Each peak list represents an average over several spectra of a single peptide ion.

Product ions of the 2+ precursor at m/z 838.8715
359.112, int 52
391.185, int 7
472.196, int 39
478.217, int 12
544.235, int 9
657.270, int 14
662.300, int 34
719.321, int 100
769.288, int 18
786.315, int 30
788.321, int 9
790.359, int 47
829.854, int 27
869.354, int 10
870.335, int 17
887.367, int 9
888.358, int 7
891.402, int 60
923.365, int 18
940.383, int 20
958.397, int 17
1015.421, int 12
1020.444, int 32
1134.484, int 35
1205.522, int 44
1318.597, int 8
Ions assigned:
359.112	b3
391.185	y3
472.196	b4
478.217	y4
657.270	b6
662.300	y6
719.321	y7
769.288	b7-17
786.315	b7
790.359	y8
829.854	p-18^2
869.354	b8-18
870.335	b8-17
887.367	b8
888.358	b8+i
891.402	y9
940.383	b9-18
958.397	b9
1015.421	b10
1020.444	y10
1134.484	y11
1205.522	y12
1318.597	y13
Candidates, best first:
1) NDEIANETAGPSSSER - near certain, 99%
PTMs: none
Monoisotopic mass: 1675.7285 Da
Order taken from the database: N1-E3, P11-S12, S14-R16

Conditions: The sample was obtained from Zea mays. Fragmentation type: CID.